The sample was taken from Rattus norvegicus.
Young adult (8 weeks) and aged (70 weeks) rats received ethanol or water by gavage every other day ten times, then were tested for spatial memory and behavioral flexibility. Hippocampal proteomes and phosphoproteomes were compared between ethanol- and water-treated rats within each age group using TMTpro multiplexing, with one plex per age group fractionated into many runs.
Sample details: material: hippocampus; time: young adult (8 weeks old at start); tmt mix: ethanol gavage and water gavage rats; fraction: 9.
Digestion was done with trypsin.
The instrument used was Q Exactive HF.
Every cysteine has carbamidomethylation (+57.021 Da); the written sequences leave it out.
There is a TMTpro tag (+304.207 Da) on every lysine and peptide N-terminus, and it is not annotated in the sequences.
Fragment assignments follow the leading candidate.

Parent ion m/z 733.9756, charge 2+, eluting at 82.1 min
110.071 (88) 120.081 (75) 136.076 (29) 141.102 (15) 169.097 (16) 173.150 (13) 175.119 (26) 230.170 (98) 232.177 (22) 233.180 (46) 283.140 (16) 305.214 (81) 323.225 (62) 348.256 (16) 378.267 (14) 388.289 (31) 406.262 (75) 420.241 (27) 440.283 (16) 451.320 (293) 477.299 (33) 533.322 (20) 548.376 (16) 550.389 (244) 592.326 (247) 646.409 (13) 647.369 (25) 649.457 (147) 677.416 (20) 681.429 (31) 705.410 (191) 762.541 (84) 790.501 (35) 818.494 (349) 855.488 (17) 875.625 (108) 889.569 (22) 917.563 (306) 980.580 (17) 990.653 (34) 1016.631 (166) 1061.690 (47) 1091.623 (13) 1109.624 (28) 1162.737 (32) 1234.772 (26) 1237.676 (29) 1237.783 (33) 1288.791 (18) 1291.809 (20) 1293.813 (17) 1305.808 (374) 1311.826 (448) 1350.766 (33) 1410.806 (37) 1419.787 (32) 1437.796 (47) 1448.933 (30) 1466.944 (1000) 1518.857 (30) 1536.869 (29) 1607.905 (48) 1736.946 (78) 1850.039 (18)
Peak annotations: intact tag at 305.214 | a1 at 378.267 | b1 at 406.262 | y1 at 451.320 | b2 at 477.299 | y2 at 550.389 | b3 at 592.326 | y3 at 649.457 | a4 at 677.416 | b4 at 705.410 | y4 at 762.541 | a5 at 790.501 | b5 at 818.494 | y5 at 875.625 | a6 at 889.569 | b6 at 917.563 | y6 at 990.653 | b7 at 1016.631 | y7 at 1061.690 | p at 1466.944
First choice: TADLLVVK, probability 0.99
Elemental formula: C55[13C]14H121N11[15N]4O18 | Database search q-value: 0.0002 | Protein: Transporter (Slc6a2, A6KD51) | Position in protein: 30-37 | Taxon: Rattus norvegicus | Observed mass: 1465.937 Da | Stretches of unproven order: none